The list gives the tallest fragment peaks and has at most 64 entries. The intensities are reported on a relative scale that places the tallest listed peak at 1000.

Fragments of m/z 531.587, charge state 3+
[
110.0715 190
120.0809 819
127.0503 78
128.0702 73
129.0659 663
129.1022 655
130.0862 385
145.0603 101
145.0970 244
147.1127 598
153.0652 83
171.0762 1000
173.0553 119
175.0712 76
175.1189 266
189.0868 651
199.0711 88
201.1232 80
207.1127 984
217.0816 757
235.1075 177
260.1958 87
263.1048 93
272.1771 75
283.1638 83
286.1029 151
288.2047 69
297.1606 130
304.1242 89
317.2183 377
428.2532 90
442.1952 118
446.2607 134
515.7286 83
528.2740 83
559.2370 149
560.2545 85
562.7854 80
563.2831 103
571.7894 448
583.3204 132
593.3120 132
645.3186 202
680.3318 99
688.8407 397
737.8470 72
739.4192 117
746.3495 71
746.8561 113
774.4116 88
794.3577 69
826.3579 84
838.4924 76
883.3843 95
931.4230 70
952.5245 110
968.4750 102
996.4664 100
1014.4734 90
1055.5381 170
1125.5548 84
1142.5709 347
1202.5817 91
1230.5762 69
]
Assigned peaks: y1 +K (147.11), y2 +L (260.20), y3 +G (317.22), y4 +E (446.26), y5 +H (583.32), y6 +R (739.42), y7 +V (838.49), y8 +N (952.52), y9 +C (1055.54), y9 2+ (528.27), y10 +S (1142.57), y10 2+ (571.79), y11 2+ +F (645.32), y12 2+ +S (688.84), y13 2+ +D (746.35), b2 +TD (217.08), y1-H2O (129.10), y1-NH3 (130.09), y4-H2O (428.25), y10-NH3 (1125.55), y10-H2O 2+ (562.79), y12-NH3 2+ (680.33), y13-NH3 2+ (737.85), b2-H2O (199.07), b3-H2O (286.10), a2 (189.09), int(SF-CO) (207.11), int(SF) (235.11), H immonium (110.07), F immonium (120.08), y10-H2O 2+ isotope (563.28), y13 2+ isotope (746.86)
Ranking: {"TDSFSCNVRHEGLK": 0.99}
Mods: none | Bond coverage: 13 of 13 | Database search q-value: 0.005 | Precursor neutral mass: 1591.739 Da

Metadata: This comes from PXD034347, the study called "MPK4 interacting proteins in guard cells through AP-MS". The sample comes from Arabidopsis thaliana. Conditions of this sample: treatment: bait: anti-FLAG immunoprecipitation; extract: anti-FLAG immunoprecipitate. enzyme=trypsin. Fragmentation was carried out by HCD, with Q Exactive as the instrument.